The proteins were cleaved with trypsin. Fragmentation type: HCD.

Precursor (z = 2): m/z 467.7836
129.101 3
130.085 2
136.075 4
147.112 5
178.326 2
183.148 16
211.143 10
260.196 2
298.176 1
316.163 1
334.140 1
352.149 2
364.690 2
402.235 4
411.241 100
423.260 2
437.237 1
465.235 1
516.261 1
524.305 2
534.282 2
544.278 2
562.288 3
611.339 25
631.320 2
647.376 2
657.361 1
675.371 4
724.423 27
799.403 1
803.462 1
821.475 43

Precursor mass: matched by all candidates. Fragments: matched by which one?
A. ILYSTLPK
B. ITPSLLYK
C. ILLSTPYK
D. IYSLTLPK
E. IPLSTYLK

Result: E, IPLSTYLK.

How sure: 99%
Peak assignments: y7 2+ at 411.241; y7 at 821.475; y6 at 724.423; y5 at 611.339; a2 at 183.148; b2 at 211.143; y1 at 147.112; Imm-Y at 136.075; y7-H2O 2+ at 402.235; b6 at 675.371; PLSTY internal at 562.288; y1-H2O at 129.101; y1-NH3 at 130.085; y4 at 524.305; y2 at 260.196; a6 at 647.376; y3 at 423.260; STY internal at 352.149; STY-H2O internal at 334.140; PLS internal at 298.176; y7-H2O at 803.462; LSTY internal at 465.235; b6-H2O at 657.361